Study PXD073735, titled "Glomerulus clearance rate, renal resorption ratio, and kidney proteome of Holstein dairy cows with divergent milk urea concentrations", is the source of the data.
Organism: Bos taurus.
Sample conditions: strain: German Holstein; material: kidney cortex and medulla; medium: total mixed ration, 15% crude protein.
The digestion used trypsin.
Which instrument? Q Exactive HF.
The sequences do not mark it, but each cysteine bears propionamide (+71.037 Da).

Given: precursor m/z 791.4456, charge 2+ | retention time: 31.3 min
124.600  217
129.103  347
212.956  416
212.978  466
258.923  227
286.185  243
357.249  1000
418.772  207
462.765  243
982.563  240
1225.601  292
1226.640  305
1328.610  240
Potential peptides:
1. KKDLDQPVDSVPLK: 60%
Neutral mass: 1580.877 Da
Explained peaks: 129.103 -> y1-H2O, 357.249 -> y3, 462.765 -> b8++, 982.563 -> y9